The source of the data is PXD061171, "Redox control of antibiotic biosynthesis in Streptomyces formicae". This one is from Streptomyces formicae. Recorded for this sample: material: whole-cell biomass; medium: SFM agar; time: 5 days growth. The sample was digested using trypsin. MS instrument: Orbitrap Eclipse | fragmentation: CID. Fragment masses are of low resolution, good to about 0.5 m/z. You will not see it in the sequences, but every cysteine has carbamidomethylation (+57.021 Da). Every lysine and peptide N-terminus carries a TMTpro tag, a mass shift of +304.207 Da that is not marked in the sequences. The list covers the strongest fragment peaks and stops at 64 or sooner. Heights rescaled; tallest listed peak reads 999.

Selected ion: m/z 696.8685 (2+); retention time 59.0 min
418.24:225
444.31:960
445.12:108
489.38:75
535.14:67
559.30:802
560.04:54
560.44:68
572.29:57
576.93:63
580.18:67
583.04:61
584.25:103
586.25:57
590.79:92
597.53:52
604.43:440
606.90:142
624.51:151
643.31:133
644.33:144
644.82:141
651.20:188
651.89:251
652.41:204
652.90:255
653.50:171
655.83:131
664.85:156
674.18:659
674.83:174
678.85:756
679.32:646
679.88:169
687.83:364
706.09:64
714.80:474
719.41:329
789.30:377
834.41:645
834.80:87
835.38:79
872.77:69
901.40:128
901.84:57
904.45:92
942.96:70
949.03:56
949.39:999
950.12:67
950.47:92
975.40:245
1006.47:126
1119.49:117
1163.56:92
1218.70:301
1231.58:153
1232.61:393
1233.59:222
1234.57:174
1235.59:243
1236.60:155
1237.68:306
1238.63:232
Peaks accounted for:
| m/z | ion |
|---|---|
| 418.24 | b1 |
| 444.31 | y4 |
| 445.12 | y4 M+1 |
| 489.38 | b2 |
| 559.30 | y5 |
| 586.25 | b3-H2O |
| 604.43 | b3 |
| 674.18 | y6 |
| 687.83 | precursor-H2O++ |
| 719.41 | b4 |
| 789.30 | y7 |
| 834.41 | b5 |
| 904.45 | y8 |
| 949.39 | b6 |
| 975.40 | y9 |
| 1006.47 | b7 |
| 1119.49 | b8 |
| 1218.70 | b9 |
Sequence: LADDDDGIVR
Posterior probability: 99%
Chemical formula: C52[13C]7H98N14[15N]2O22
Precursor mass error: +0.5 ppm
Matched intensity: 47%
Cleavages seen: 9 of 9
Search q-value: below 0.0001
Protein: Heme ABC transporter, ATPase component HmuV (KY5_2272, A0A291Q674)
Precursor neutral mass: 1391.722 Da
Order not shown by the fragments: none